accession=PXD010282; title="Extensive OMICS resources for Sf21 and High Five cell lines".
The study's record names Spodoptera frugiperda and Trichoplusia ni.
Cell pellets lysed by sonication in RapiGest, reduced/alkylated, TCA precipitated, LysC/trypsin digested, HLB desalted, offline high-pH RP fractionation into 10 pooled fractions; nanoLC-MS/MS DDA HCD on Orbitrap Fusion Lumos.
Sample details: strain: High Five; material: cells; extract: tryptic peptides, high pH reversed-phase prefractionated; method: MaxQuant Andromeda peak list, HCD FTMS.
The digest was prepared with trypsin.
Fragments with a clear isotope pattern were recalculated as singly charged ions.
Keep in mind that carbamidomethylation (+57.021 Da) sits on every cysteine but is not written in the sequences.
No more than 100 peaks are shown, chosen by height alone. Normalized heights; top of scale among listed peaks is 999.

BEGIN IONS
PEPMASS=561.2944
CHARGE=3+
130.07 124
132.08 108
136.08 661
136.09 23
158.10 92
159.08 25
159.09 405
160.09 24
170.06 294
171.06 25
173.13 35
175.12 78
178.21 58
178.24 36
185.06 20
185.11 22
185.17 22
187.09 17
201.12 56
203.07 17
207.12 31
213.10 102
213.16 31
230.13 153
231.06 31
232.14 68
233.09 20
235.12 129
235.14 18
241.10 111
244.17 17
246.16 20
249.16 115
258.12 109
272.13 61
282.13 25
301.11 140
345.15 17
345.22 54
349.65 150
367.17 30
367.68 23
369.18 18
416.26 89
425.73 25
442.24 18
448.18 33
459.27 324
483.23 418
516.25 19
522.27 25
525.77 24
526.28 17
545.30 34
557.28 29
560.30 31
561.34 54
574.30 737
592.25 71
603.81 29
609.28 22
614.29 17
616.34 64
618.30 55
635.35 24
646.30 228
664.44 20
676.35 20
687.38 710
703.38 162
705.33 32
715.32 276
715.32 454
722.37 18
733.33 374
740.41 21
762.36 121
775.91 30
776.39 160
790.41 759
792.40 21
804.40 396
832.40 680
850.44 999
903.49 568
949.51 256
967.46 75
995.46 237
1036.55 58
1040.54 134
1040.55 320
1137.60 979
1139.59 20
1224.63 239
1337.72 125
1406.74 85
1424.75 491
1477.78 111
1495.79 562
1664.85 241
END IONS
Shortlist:
#1 WASLSPHLSSAEGLAR: firm
Modifications: none
Precursor mass error: +1.8 ppm
Measured neutral mass: 1680.861 Da
Order not fixed by the main ion series: G13-L14
Explained peaks:
  159.09 imm(W)
  160.09 imm(W)+i
  175.12 y1
  230.13 a2
  246.16 y2
  258.12 b2
  345.15 b3
  416.26 y4
  522.27 internal-PHLSS
  545.30 y5
  603.81 y12-18(2+)
  616.34 y6
  703.38 y7
  790.41 y8
  903.49 y9
  1040.55 y10
  1137.60 y11
  1224.63 y12
  1337.72 y13
  1406.74 y14-18
  1424.75 y14
  1477.78 y15-18
  1495.79 y15